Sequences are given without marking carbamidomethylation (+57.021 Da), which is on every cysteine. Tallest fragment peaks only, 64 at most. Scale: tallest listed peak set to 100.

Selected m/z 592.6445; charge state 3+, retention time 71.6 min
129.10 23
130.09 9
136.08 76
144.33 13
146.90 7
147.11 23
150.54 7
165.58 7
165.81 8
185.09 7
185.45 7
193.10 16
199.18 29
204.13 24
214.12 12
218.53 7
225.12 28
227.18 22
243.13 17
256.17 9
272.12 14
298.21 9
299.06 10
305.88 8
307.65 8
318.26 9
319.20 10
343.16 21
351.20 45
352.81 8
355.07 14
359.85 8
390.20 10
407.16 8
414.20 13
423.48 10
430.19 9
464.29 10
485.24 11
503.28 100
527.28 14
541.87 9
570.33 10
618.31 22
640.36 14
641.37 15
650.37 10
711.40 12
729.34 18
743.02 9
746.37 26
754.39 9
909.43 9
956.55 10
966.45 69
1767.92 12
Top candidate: LLAAEAAAVGYQDPSTAK
Confidence: 0.99
Competing matches: nothing close
Formula: C78H126N20O27
Calculated mass: 1774.9101 Da
Cleavages seen: 11 of 17
Taxon: Sparus aurata
Neutral mass: 1774.912 Da
Peak identities: y1+ at 147.11, y3+ at 319.20, y5+ at 503.28, y6+ at 618.31, y7+ at 746.37, y8+ at 909.43, y9+ at 966.45, b2+ at 227.18, b3+ at 298.21, b7+ at 640.36, b8+ at 711.40, y1-H2O+ at 129.10, y1-NH3+ at 130.09, y7-NH3+ at 729.34, a2+ at 199.18, internal-PS at 185.09, internal-AAA at 214.12, internal-LAA at 256.17, internal-AAE at 272.12, internal-AAEA at 343.16, internal-YQD at 407.16, imm(Y) at 136.08

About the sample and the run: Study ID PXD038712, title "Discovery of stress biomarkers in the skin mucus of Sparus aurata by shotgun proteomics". The sample was sourced from Sparus aurata. Sample conditions: material: skin mucus; treatment: hypoxia. The digest was prepared with trypsin. Mass spectrometer: Q Exactive.